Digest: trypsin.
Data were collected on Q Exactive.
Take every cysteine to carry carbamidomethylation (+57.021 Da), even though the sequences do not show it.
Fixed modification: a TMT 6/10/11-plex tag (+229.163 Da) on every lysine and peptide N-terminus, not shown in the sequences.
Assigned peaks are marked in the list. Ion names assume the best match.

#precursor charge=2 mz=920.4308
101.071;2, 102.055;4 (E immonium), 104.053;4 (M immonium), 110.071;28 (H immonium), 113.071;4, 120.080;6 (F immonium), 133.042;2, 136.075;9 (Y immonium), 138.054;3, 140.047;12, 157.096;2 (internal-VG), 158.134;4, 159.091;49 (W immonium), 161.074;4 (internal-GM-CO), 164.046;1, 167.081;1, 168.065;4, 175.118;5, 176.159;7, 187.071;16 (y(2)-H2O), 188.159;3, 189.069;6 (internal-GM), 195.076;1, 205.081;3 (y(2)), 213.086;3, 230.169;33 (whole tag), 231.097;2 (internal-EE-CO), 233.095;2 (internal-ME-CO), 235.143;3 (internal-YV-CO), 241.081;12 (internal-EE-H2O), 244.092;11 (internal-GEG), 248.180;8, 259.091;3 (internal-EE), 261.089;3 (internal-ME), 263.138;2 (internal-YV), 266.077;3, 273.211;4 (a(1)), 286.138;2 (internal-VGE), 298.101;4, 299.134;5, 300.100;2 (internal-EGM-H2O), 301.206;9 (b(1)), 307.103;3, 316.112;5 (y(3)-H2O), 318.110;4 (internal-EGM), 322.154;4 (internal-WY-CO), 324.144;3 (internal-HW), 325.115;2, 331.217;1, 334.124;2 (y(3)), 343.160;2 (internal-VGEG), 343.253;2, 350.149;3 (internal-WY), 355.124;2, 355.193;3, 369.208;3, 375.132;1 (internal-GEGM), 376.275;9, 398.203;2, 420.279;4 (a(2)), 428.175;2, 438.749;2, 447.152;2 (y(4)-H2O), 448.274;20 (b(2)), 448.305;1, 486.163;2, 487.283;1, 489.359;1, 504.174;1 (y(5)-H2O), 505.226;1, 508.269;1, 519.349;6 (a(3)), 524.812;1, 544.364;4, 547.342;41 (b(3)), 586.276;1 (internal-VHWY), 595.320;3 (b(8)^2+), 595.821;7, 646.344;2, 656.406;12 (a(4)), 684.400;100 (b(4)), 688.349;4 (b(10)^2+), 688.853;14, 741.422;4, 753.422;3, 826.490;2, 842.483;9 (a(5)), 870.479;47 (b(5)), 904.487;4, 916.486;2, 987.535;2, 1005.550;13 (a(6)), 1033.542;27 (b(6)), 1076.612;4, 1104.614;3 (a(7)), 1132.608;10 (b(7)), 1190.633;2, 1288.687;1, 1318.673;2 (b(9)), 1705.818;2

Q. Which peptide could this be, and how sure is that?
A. AFVHWYVGEGMEEG
Match probability: 99%